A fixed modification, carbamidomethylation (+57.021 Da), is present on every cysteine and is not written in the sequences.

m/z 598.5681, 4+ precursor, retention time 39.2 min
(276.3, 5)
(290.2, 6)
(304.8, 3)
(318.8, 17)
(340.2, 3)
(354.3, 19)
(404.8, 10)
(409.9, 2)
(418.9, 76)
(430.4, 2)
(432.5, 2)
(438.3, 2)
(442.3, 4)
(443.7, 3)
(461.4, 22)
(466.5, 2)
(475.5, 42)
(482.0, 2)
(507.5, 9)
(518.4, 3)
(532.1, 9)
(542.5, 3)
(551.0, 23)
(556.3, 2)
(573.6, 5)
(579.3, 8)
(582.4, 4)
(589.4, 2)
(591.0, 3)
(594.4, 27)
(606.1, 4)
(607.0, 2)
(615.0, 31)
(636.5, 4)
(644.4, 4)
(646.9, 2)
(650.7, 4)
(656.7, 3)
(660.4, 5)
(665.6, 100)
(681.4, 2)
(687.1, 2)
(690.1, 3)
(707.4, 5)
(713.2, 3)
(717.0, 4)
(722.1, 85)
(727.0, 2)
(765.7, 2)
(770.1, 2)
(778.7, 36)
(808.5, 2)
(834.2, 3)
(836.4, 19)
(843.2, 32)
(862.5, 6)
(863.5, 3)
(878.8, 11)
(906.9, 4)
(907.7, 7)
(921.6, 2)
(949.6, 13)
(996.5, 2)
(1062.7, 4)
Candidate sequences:
1. ARVDHGAEIITQSPGRSSVASPR | 99%
Mods: none
Monoisotopic mass: 2390.2415 Da
Precursor mass error: +0.8 ppm
Intensity explained: 80%
Bond coverage: 10 of 22
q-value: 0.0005
Taxon: Pogona vitticeps
Observed mass: 2390.243 Da
Order not shown by the fragments: A1-D4, P14-R23
Ion assignments: {"b5 2+": 290.2, "b6 2+": 318.8, "b7 2+": 354.3, "b8 2+": 418.9, "b4": 442.3, "b9 2+": 475.5, "y10 2+": 507.5, "b10 2+": 532.1, "y11 2+": 551.0, "b5": 579.3, "b11 2+": 582.4, "precursor-H2O 4+": 594.4, "y12 2+": 615.0, "b6": 636.5, "y13 2+": 665.6, "b13 2+": 690.1, "b7": 707.4, "y14 2+": 722.1, "y15 2+": 778.7, "b8": 836.4, "y16 2+": 843.2, "y17 2+": 878.8, "b9": 949.6, "b10": 1062.7}

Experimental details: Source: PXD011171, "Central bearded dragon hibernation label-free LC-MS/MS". This sample is of Pogona vitticeps origin. The sample was digested using trypsin. Data were collected on Orbitrap Fusion Lumos. Fragment masses are of low resolution, good to about 0.5 m/z.